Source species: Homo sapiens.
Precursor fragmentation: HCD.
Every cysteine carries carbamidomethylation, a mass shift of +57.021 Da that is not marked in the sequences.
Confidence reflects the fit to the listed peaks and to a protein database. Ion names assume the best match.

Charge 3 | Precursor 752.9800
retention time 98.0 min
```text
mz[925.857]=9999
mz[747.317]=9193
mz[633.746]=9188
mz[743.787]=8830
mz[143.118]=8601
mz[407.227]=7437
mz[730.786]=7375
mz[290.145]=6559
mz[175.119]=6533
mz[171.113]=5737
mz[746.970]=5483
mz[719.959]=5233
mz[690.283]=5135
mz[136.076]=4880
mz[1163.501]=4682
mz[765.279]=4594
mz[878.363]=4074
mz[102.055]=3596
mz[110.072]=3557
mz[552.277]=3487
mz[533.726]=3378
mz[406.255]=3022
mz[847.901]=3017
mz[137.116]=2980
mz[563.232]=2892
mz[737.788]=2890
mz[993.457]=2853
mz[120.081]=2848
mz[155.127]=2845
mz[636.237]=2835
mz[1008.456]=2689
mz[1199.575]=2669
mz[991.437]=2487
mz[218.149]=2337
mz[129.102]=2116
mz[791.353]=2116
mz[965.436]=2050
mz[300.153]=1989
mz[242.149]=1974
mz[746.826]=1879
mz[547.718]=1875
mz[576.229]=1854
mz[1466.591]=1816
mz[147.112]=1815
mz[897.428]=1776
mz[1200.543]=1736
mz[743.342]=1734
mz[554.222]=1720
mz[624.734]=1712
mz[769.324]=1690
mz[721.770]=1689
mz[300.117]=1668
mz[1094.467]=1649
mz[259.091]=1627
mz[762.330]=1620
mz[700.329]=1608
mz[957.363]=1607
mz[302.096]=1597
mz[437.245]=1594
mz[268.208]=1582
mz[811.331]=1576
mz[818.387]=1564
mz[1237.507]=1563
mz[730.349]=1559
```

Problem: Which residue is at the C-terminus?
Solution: R, that is, arginine.

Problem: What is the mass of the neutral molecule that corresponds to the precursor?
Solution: Using (m/z − 1.00728) × 3, the mass is 2255.918 Da.

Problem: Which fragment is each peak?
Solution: [(102.055, "Imm-E"), (110.072, "Imm-H"), (143.118, "a_1"), (171.113, "b_1"), (175.119, "y_1"), (290.145, "y_2"), (302.096, "int. ADD"), (547.718, "b_8^2"), (576.229, "b_9^2"), (624.734, "b_10-H2O^2"), (633.746, "b_10^2"), (636.237, "y_5"), (690.283, "b_11^2"), (730.786, "y_12^2"), (746.826, "b_12^2"), (746.970, "precursor-H2O^3"), (747.317, "precursor-NH3^3"), (765.279, "y_6"), (878.363, "y_7"), (925.857, "y_15^2"), (991.437, "y_8"), (1094.467, "b_8"), (1163.501, "y_10")]

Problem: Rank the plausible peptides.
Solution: [+42.0106]-KVHTECCHGDLLECADDR (fairly confident, 90%)

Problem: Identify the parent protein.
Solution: Albumin (ALB, P02768), residues 264 to 281.